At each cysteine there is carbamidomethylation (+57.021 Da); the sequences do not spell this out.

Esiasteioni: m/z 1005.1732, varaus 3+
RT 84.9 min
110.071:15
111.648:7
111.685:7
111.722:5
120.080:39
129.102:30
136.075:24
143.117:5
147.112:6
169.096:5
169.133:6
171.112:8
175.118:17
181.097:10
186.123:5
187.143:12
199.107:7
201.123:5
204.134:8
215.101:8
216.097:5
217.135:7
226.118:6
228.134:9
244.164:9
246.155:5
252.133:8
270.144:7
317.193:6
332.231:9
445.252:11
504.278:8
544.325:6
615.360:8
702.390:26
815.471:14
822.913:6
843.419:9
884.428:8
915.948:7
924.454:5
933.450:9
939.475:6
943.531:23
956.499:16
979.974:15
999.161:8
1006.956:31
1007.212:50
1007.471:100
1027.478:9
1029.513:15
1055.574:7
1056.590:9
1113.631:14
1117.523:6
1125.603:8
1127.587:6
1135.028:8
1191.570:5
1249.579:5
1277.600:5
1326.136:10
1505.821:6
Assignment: VQNTSLEAIVQN[Deamidated]ASSDNQGIQLSAVQAAR [55%]; or VQNTSLEAIVQNASSDN[Deamidated]QGIQLSAVQAAR [35%]; or VQNTSLEAIVQNASSDNQ[Deamidated]GIQLSAVQAAR [5%]
The fragments leave the site open.
Protein match: Importin subunit alpha-3 (KPNA4, O00629)
Position in protein: 68-96
Identified fragments (best match): y(1) = 175.118; b(2) = 228.134; y(2) = 246.155; y(3) = 317.193; y(4) = 445.252; y(5) = 544.325; y(6) = 615.360; y(7) = 702.390; y(8) = 815.471; y(16)^2 = 822.913; b(8) = 843.419; y(18)^2 = 915.948; b(9)-17 = 939.475; y(9) = 943.531; b(9) = 956.499; y(19)^2 = 979.974; parent-18^3 = 999.161; y(20)^2 = 1029.513; b(10) = 1055.574; y(11) = 1113.631

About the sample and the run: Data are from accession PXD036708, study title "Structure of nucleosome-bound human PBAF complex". Organism of origin: Homo sapiens. Recorded for this sample: strain: Expi293F; material: purified recombinant PBAF complex bound to acetylated nucleosome; treatment: DSS cross-linking with ADP-BeF3. The digest was prepared with trypsin. Run on Q Exactive, fragmented with HCD.